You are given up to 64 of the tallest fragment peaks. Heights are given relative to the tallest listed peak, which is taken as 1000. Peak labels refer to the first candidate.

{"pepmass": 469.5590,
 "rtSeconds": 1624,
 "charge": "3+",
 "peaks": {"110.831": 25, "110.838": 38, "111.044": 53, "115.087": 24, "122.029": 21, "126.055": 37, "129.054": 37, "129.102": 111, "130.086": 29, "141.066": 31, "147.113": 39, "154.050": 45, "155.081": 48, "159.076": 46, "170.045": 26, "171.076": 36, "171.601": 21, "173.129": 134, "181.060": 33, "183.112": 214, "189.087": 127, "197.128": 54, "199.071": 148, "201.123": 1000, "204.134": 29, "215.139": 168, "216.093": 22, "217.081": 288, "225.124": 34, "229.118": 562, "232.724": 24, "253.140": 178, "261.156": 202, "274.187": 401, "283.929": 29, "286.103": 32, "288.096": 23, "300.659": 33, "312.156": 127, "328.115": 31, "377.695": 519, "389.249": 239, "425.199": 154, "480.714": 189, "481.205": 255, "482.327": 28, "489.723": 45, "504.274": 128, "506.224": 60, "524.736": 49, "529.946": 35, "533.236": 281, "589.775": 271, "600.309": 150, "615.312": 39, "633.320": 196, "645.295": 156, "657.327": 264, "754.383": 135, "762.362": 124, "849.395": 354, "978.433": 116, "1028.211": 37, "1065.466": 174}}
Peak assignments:
* 147.113 = y1
* 204.134 = y2
* 261.156 = y3
* 389.249 = y4
* 504.274 = y5
* 633.320 = y6
* 762.362 = y7
* 849.395 = y8
* 425.199 = y8²⁺
* 978.433 = y9
* 489.723 = y9²⁺
* 1065.466 = y10
* 533.236 = y10²⁺
* 589.775 = y11²⁺
* 229.118 = b2
* 129.102 = y1-H2O
* 130.086 = y1-NH3
* 615.312 = y6-H2O
* 480.714 = y9-H2O²⁺
* 481.205 = y9-NH3²⁺
* 645.295 = y12-H2O²⁺
* 201.123 = a2
* 189.087 = internal-SE-CO
* 199.071 = internal-SE-H2O
* 217.081 = internal-SE
Leading candidate: VELSESEEDKGGK (confidence 0.99)
Modified residues: none
Mass error: -1.5 ppm
Cleavages seen: 11 of 12
Protein: Serine/arginine repetitive matrix protein 1 (SRRM1, Q8IYB3)
Protein positions: 460-472

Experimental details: Sample from Homo sapiens. Digestion was done with trypsin. The technique used to fragment the peptides was HCD.